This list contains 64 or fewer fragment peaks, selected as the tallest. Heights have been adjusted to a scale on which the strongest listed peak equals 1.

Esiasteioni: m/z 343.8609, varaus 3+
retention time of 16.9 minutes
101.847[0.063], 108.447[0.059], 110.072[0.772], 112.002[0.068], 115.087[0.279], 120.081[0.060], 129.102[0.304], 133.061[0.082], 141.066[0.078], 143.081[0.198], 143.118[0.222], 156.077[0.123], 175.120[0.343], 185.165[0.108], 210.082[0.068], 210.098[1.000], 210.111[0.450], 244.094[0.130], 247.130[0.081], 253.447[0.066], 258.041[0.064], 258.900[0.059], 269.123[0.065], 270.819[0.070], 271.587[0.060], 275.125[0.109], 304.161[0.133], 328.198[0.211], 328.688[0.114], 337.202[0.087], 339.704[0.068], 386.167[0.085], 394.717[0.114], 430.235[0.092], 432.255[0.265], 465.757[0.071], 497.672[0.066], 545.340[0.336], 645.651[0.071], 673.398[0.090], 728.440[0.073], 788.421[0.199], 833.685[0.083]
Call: VAADQIKER
Chance of being right: 99%
Competing matches: n/a
Modifications: none | Formula: C43H76N14O15 | Precursor mass error: -0.6 ppm | Share of listed intensity explained: 33% | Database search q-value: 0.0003 | Neutral mass: 1028.561 Da
Labelled peaks: 143.118 is a2, 175.120 is y1, 304.161 is y2, 328.198 is y5-H2O^2+, 328.688 is y5-NH3^2+, 337.202 is y5^2+, 386.167 is internal-AADQ, 394.717 is y6^2+, 430.235 is y7^2+, 432.255 is y3, 465.757 is y8^2+, 545.340 is y4, 673.398 is y5, 788.421 is y6

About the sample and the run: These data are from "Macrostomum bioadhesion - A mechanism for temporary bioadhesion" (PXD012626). Sample: Macrostomum lignano. Sample conditions: strain: DV1. The enzyme used for digestion was trypsin. Mass spectrometer Q Exactive, fragmentation HCD.